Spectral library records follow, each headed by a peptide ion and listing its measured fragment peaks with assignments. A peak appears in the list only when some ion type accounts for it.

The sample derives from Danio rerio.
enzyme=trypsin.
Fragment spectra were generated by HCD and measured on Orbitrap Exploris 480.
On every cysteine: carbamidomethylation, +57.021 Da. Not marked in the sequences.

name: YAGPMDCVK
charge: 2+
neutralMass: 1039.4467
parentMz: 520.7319
mz_array: [127.087, 129.102, 130.086, 136.076, 147.113, 155.082, 207.113, 235.108, 261.125, 292.130, 318.129, 344.129, 375.170, 401.148, 403.682, 406.212, 652.279, 749.333, 806.353, 877.392]
intensity_array: [10, 15, 6, 100, 15, 8, 57, 20, 6, 4, 4, 4, 20, 4, 5, 12, 22, 17, 56, 27]
assignment: ["int. GP-CO", "y1-H2O", "y1-NH3", "imm(Y)", "y1", "int. GP", "a2", "b2", "y4(2+)", "b3", "y5-NH3(2+)", "int. PMD", "y6(2+)", "int. GPMD", "y7(2+)", "y3", "y5", "y6", "y7", "y8"]
Reliability: confident

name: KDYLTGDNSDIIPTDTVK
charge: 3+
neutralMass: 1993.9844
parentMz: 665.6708
mz_array: [129.103, 136.076, 147.113, 201.124, 244.130, 314.138, 330.682, 347.230, 415.185, 462.257, 514.251, 520.279, 563.306, 621.329, 642.341, 660.357, 773.442, 793.381, 886.524, 907.427, 1092.453, 1109.478, 1205.551, 1222.555]
intensity_array: [5, 9, 4, 6, 4, 5, 15, 4, 8, 4, 7, 7, 6, 7, 6, 100, 21, 6, 6, 5, 6, 41, 5, 18]
assignment: ["y1-H2O", "imm(Y)", "y1", "int. TV", "b2", "int. PTD", "y6(2+)", "y3", "int. PTDT", "y4", "int. PTDTV", "b4", "y5", "b5", "y6-H2O", "y6", "y7", "b7", "y8", "b8", "b10-NH3", "b10", "b11-NH3", "b11"]
Reliability: confident

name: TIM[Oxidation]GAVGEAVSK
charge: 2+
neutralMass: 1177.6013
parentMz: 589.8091
mz_array: [129.103, 130.087, 143.118, 147.113, 171.114, 187.073, 187.144, 197.129, 201.088, 205.064, 215.139, 228.135, 234.145, 240.135, 258.109, 258.145, 276.101, 333.215, 357.178, 362.175, 375.173, 387.187, 404.249, 450.742, 482.744, 557.807, 572.304, 689.384, 760.420, 817.442, 900.482, 964.479]
intensity_array: [11, 4, 7, 8, 7, 6, 100, 6, 6, 15, 29, 5, 27, 9, 12, 6, 12, 7, 7, 10, 5, 5, 16, 18, 7, 9, 5, 27, 10, 42, 28, 41]
assignment: ["y1-H2O", "y1-NH3", "int. AV-CO", "y1", "int. AV", "int. GE", "a2", "b2-H2O", "int. EA", "int. M[Oxidation]G", "b2", "int. GAV", "y2", "int. AVS-H2O", "int. GEA", "int. AVS", "int. M[Oxidation]GA", "y3", "int. AVGE", "b3", "int. M[Oxidation]GAV", "int. EAVS", "y4", "y10-CH4SO(2+)", "y10(2+)", "precursor-CH4SO(2+)", "y6-H2O", "y7", "y8", "y9", "y10-CH4SO", "y10"]
Reliability: confident

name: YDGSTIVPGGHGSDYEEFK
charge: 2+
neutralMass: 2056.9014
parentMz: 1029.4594
mz_array: [120.081, 147.114, 294.184, 336.120, 359.196, 405.140, 423.152, 506.185, 524.195, 619.269, 637.279, 661.783, 711.323, 715.336, 718.345, 900.354, 974.416, 1111.468, 1168.483, 1225.504, 1322.567, 1421.646]
intensity_array: [3, 3, 4, 2, 2, 2, 3, 10, 5, 9, 4, 15, 3, 4, 3, 6, 10, 4, 4, 7, 100, 17]
assignment: ["imm(F)", "y1", "y2", "b3", "int. GSTI", "b4-H2O", "b4", "b5-H2O", "b5", "b6-H2O", "b6", "y12(2+)", "y13(2+)", "y5", "b7-H2O", "y7-NH3", "y8", "y9", "y10", "y11", "y12", "y13"]
Reliability: confident